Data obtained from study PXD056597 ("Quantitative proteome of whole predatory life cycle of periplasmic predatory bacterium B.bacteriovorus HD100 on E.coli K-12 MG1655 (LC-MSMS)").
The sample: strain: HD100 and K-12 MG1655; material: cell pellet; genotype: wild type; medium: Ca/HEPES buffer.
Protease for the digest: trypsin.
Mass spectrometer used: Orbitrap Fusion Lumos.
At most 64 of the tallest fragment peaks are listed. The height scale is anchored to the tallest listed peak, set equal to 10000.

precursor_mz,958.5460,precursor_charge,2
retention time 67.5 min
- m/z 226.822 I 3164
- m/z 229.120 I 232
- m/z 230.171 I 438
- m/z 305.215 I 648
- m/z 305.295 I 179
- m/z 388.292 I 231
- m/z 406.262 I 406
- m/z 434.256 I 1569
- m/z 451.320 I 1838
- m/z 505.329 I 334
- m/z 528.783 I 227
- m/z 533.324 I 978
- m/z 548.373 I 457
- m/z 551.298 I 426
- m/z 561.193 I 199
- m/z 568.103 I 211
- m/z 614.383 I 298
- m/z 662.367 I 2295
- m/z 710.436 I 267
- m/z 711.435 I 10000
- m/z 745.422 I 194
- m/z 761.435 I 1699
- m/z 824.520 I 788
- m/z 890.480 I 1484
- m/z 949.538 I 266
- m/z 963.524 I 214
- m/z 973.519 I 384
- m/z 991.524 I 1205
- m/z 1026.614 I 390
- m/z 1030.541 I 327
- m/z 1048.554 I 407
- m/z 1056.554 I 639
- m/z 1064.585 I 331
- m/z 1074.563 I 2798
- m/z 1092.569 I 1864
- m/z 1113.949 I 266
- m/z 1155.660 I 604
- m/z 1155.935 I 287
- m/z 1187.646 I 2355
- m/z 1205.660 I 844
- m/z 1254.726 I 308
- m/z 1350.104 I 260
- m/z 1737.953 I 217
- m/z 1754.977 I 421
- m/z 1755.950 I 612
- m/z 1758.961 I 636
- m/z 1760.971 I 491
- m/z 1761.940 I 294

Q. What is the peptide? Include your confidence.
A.
- [+304.2071]-EVEVETTIPYK[+304.2071] 99%

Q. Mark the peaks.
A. 451.320 [y1], 614.383 [y2], 711.435 [y3], 824.520 [y4], 1026.614 [y6], 1155.660 [y7], 1254.726 [y8], 434.256 [b1], 533.324 [b2], 662.367 [b3], 761.435 [b4], 890.480 [b5], 991.524 [b6], 1092.569 [b7], 1205.660 [b8], 973.519 [b6-H2O], 1074.563 [b7-H2O], 1187.646 [b8-H2O], 406.262 [a1], 505.329 [a2], 1064.585 [a7], 949.538 [prec-H2O^2], 229.120 [internal VE], 305.215 [tag ion]

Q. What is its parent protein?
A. Purine nucleoside phosphorylase (B9G79_00440, A0A1Z3N3T5), residues 37 to 47.

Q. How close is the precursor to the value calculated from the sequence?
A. Error in ppm: -1.3 (calculated m/z 958.5472).

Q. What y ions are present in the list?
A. y1, y2, y3, y4, y6, y7 and y8.

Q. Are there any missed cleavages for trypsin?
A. None present.